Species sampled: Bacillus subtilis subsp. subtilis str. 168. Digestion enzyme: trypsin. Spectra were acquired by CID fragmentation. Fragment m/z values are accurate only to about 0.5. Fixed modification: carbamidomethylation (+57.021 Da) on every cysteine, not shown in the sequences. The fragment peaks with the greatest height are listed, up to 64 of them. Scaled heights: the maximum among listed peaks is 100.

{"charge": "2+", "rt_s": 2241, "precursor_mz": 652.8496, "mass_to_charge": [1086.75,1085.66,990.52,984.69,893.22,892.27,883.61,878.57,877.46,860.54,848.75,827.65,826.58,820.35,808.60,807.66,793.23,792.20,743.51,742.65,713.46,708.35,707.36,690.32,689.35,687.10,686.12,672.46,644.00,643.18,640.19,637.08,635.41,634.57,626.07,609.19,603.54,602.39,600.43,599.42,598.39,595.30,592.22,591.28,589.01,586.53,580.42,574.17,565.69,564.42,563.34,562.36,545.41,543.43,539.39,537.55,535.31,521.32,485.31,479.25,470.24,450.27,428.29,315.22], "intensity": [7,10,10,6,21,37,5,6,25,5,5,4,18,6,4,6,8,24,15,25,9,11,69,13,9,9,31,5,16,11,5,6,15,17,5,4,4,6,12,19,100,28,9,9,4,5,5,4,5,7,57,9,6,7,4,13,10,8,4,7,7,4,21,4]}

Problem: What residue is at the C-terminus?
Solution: The residue is serine (S).

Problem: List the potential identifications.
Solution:
1. SKVIGIDLGTTNS (confident)

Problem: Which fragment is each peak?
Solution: 315.22 -> b3, 428.29 -> b4, 479.25 -> y5, 485.31 -> b5, 580.42 -> b6-H2O, 592.22 -> y6, 598.39 -> b6, 599.42 -> b6 M+1, 644.00 -> p-H2O++, 689.35 -> y7-H2O, 690.32 -> y7-NH3, 707.36 -> y7, 708.35 -> y7 M+1, 713.46 -> b7, 820.35 -> y8, 826.58 -> b8, 827.65 -> b8 M+1, 877.46 -> y9, 878.57 -> y9 M+1, 883.61 -> b9, 984.69 -> b10, 990.52 -> y10, 1085.66 -> b11, 1086.75 -> b11 M+1

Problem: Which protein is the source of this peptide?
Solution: Chaperone protein DnaK (dnaK, P17820), residues 2 to 14.

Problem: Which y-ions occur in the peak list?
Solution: y5, y6, y7, y8, y9 and y10.

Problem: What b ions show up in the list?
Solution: b3, b4, b5, b6, b7, b8, b9, b10 and b11.

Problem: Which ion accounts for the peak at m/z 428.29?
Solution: mz=428.29; ion=b4; description=the first 4 residues (SKVI), charge 1+